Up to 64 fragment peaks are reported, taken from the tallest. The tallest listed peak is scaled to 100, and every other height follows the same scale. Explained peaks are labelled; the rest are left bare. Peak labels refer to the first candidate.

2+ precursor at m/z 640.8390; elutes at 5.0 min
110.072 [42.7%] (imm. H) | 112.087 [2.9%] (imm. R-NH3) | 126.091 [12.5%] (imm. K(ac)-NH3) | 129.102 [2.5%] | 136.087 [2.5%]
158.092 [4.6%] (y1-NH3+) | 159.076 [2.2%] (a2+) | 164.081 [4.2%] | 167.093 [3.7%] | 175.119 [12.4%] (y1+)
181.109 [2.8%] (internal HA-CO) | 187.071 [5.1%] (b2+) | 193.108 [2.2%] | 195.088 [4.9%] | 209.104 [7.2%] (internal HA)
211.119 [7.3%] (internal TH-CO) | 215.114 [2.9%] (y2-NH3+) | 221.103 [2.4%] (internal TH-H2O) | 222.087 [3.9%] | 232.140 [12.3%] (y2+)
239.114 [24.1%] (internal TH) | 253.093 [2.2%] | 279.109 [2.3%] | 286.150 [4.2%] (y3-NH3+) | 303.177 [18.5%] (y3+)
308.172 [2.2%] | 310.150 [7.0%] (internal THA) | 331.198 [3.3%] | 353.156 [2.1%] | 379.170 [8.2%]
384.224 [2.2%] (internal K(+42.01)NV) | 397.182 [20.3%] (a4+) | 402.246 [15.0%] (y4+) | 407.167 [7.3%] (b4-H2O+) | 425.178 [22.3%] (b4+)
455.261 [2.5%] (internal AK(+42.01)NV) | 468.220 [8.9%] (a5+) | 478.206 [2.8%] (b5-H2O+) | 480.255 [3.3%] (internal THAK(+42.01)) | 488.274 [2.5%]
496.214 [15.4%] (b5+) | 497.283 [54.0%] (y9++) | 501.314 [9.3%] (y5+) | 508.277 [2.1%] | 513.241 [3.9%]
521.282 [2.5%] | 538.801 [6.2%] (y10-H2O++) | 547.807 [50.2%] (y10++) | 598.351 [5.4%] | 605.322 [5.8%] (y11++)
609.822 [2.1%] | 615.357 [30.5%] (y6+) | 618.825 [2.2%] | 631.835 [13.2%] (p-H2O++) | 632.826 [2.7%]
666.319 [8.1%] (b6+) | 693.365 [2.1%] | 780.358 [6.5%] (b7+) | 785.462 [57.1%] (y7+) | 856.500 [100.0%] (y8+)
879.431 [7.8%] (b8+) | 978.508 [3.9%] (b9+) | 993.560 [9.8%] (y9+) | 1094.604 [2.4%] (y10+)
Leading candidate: ADTHAK(+42.01)NVVAGR [secure]
Chemical formula: C53H89N19O18
Mass error: +0.1 ppm
Intensity explained: 90%
Organism: Streptomyces coelicolor
Neutral mass: 1279.663 Da

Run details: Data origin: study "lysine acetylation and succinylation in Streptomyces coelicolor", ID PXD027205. This one is from Streptomyces coelicolor. Conditions of this sample: strain: M145; material: mycelium cells; medium: TSB with 50 mM glucose; time: log phase, 2 days. The proteins were cleaved with trypsin. Tandem mass spectra were obtained on Q Exactive HF-X by means of HCD fragmentation.